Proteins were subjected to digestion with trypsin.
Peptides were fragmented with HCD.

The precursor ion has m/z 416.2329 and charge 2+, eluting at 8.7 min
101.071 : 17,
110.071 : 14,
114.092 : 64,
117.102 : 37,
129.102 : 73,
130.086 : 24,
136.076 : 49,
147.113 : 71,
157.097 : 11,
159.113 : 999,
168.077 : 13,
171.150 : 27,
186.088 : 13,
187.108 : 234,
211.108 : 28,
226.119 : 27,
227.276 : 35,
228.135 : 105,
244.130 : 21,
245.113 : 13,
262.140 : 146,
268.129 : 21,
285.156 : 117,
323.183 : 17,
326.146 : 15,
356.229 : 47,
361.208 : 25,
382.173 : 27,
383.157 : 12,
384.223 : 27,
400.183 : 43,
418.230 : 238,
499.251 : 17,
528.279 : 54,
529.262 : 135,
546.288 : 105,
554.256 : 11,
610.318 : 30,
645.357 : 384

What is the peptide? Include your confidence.
1) SVVQGVDK, probability 99%

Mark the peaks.
y1 +K at 147.113 | y2 +D at 262.140 | y3 +V at 361.208 | y4 +G at 418.230 | y5 +Q at 546.288 | y6 +V at 645.357 | y6(2+) at 323.183 | b2 +SV at 187.108 | y1-H2O at 129.102 | y1-NH3 at 130.086 | y2-H2O at 244.130 | y2-NH3 at 245.113 | y5-H2O at 528.279 | y5-NH3 at 529.262 | a2 at 159.113 | int GV at 157.097 | int QG at 186.088 | int VQ at 228.135 | int VQG at 285.156 | int VVQG at 384.223 | int QGVD at 400.183 | Q immonium at 101.071